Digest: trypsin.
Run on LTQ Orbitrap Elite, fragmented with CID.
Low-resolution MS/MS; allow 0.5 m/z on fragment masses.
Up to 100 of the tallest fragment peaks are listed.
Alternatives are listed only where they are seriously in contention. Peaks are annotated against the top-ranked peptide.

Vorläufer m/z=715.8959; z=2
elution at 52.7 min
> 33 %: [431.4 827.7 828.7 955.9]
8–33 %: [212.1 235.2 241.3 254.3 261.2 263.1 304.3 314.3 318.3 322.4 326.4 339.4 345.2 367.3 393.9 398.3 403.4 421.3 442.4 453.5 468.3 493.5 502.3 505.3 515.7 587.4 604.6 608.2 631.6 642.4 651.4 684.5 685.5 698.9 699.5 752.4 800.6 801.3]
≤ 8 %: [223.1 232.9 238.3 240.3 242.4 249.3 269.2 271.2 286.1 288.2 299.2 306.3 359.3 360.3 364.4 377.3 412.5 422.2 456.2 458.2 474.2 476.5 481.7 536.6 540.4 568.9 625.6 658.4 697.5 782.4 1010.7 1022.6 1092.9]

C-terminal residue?
That is arginine (R).

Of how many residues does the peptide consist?
Length: 13 residues.

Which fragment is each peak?
ion	m/z
y2	322.4
y3	421.3
y5	631.6
y7	827.7
y8	955.9
b2	235.2
b3	306.3
b5	476.5
b6	604.6
b8	800.6
b10	1010.7
y2-H2O	304.3
y3-H2O	403.4
b3-H2O	288.2
b6-NH3	587.4
b7-NH3	684.5
b11-NH3	1092.9
y3 13C	422.2
y7 13C	828.7

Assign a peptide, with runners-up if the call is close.
M[Oxidation]SAGLQPVPIVFR
Match confidence: 99%

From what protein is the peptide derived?
Pyruvate dehydrogenase E1 component subunit beta, mitochondrial (Pdhb, Q9D051), residues 133 to 145.

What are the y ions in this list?
y2, y3, y5, y7 and y8.